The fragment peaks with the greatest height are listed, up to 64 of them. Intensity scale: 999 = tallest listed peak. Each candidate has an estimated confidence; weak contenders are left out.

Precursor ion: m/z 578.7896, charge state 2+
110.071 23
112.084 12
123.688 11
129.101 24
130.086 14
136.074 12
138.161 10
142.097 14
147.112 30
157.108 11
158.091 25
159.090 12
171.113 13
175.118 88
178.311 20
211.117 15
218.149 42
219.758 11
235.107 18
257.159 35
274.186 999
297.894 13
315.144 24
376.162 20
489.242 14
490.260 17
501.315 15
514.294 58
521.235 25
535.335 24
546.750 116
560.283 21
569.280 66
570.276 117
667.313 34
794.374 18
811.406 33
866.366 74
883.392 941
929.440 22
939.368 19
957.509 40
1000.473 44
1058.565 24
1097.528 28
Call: RAYFETDVR
Certainty: firm, 99%
Theoretical neutral mass: 1155.5673 Da
Explained intensity: 76%
Backbone bonds with an ion: 5 of 8
Measured neutral mass: 1155.565 Da
Specificity: one end was not made by the enzyme
Annotation: 136.07 immonium Y, 157.11 y1-H2O, 158.09 y1-NH3, 175.12 y1, 211.12 b2-NH3, 235.11 internal-AY, 257.16 y2-NH3, 274.19 y2, 490.26 y4, 570.28 prec-NH3^2, 667.31 b5, 866.37 b7-NH3, 883.39 b7, 929.44 y7, 1000.47 y8

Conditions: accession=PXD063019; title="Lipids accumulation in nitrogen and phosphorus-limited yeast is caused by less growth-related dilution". Species listed for the study: Yarrowia lipolytica and Rhodotorula toruloides. The protein sample was treated with trypsin for digestion. Ions fragmented via HCD.